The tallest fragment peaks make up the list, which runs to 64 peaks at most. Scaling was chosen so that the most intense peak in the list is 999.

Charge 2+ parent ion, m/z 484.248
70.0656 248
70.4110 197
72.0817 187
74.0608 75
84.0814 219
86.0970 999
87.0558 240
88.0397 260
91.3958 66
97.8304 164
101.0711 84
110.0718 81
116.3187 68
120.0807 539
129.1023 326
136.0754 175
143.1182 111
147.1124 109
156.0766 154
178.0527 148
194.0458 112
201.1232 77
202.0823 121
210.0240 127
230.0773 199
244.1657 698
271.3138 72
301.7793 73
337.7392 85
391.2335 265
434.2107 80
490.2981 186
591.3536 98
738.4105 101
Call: NDFTVFPK (confidence 99%)
Modified residues: none
Chemical formula: C46H66N10O13
Monoisotopic mass: 966.4811 Da
Backbone bonds with an ion: 6 of 7
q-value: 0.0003
Measured neutral mass: 966.481 Da
Stretches of unproven order: N1-D2
Peak labels: y2+ 244.17, immonium F 120.08, y1-H2O+ 129.10, y3+ 391.23, immonium D 88.04, immonium P 70.07, a1+ 87.06, immonium K-NH3 84.08, b2+ 230.08, immonium V 72.08, y4+ 490.30, a2+ 202.08, y1+ 147.11, y6+ 738.41, y5+ 591.35, int(TV) 201.12, immonium T 74.06

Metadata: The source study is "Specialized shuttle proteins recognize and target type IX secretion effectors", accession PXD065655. This sample is of Flavobacterium johnsoniae origin. Cells cross-linked with DSSO, lysed in DDM, anti-GFP agarose pull-down, short SDS-PAGE stacking, in-gel trypsin digest; nanoLC C18 50 cm, Q Exactive Plus, data-dependent top-10 HCD, label-free quantification. Experimental condition: strain: CJ1827 (streptomycin-resistant derivative of ATCC 17061); material: cell lysate; medium: Casitone Yeast Extract (CYE); extract: anti-GFP co-immunoprecipitation after DSSO cross-linking. The digest was prepared with trypsin. The measurements were made on Q Exactive Plus. Fragment m/z values are singly charged equivalents where a charge could be assigned, and as recorded otherwise.